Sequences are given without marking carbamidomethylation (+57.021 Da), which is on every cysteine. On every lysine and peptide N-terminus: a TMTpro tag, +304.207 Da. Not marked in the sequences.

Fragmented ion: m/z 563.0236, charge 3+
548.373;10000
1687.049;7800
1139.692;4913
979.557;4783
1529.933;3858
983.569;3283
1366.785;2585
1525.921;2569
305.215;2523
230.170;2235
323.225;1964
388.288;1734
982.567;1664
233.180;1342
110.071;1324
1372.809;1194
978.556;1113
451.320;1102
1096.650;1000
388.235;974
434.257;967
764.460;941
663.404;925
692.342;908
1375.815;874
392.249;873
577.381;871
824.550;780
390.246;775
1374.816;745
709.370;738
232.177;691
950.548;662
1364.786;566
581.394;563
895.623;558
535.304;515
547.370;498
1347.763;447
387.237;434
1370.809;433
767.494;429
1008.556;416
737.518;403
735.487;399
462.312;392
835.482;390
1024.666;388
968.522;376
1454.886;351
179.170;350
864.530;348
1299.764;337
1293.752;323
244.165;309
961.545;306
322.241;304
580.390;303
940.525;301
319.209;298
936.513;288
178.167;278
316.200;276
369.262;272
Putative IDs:
  KSVTDPK (confidence 99%)
Elemental formula: C57[13C]21H134N12[15N]6O21
Calculated monoisotopic mass: 1686.0498 Da
Explained intensity: 38%
Backbone bonds with an ion: 6 of 6
From protein: Diacylglycerol kinase gamma (Dgkg, P49620)
Protein positions: 682-688
Species: Rattus norvegicus
Precursor neutral mass: 1686.049 Da
Residues the ladder does not order: none
Matched peaks:
548.373;10000 "y2"
1687.049;7800 "parent"
1139.692;4913 "b5"
979.557;4783 "?"
1529.933;3858 "?"
983.569;3283 "?"
1366.785;2585 "?"
1525.921;2569 "?"
305.215;2523 "whole tag"
230.170;2235 "?"
323.225;1964 "?"
388.288;1734 "?"
982.567;1664 "?"
233.180;1342 "?"
110.071;1324 "?"
1372.809;1194 "?"
978.556;1113 "?"
451.320;1102 "y1"
1096.650;1000 "?"
388.235;974 "?"
434.257;967 "?"
764.460;941 "?"
663.404;925 "y3"
692.342;908 "?"
1375.815;874 "?"
392.249;873 "?"
577.381;871 "?"
824.550;780 "b2"
390.246;775 "?"
1374.816;745 "?"
709.370;738 "?"
232.177;691 "?"
950.548;662 "y6"
1364.786;566 "?"
581.394;563 "?"
895.623;558 "a3"
535.304;515 "?"
547.370;498 "?"
1347.763;447 "?"
387.237;434 "?"
1370.809;433 "?"
767.494;429 "?"
1008.556;416 "?"
737.518;403 "b1"
735.487;399 "?"
462.312;392 "b3++"
835.482;390 "?"
1024.666;388 "b4"
968.522;376 "?"
1454.886;351 "?"
179.170;350 "?"
864.530;348 "?"
1299.764;337 "?"
1293.752;323 "?"
244.165;309 "?"
961.545;306 "?"
322.241;304 "?"
580.390;303 "?"
940.525;301 "?"
319.209;298 "?"
936.513;288 "?"
178.167;278 "?"
316.200;276 "?"
369.262;272 "b1++"

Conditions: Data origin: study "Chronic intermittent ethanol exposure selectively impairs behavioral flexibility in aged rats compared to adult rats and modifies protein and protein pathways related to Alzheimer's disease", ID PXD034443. The analysed material came from Rattus norvegicus. The sample: material: hippocampus; time: aged (70 weeks old at start); tmt mix: ethanol gavage and water gavage rats; fraction: 13. Proteins were cut into peptides with trypsin. The instrument was Q Exactive HF.